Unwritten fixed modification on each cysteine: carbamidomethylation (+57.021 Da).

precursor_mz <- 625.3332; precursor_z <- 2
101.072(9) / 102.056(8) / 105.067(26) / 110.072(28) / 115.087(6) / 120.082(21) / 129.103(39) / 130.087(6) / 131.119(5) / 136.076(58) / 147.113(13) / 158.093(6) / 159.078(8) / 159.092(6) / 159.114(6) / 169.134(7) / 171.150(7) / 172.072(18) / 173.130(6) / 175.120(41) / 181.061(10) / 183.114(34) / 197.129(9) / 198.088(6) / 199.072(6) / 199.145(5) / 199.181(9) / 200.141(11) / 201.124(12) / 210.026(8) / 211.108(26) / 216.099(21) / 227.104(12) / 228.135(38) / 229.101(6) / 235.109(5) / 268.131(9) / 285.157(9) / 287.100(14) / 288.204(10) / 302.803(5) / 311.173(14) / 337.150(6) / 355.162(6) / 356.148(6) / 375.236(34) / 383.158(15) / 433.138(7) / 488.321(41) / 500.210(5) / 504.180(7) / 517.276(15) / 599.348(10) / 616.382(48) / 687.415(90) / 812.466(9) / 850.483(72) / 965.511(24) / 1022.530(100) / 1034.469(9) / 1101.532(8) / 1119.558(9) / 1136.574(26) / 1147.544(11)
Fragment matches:
imm. Q	101.072
imm. Y	136.076
y1-NH3	158.093
internal-NG	172.072
internal-LS-CO	173.130
y1	175.120
internal-LS-H2O	183.114
a2	200.141
internal-LS	201.124
b2-NH3	211.108
b2	228.135
internal-YA	235.109
b3-NH3	268.131
b3	285.157
internal-NGD	287.100
y2	288.204
y3	375.236
b4-NH3	383.158
y4	488.321
y5-NH3	599.348
y5	616.382
y6	687.415
y7	850.483
y8	965.511
y9	1022.530
y10-NH3	1119.558
y10	1136.574
Peptide: LNGDYAQLSLR (near certain, 99%)
Molecular formula: C54H88N16O18
Calculated monoisotopic mass: 1248.6463 Da
Mass error: +4.5 ppm
Share of listed intensity explained: 67%
Bond coverage: 10 of 10
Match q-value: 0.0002
Stretches of unproven order: none

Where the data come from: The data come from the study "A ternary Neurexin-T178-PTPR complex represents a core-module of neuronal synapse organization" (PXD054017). The study covers Mus musculus and Rattus norvegicus. The digestion used trypsin. Fragment ions were generated by HCD.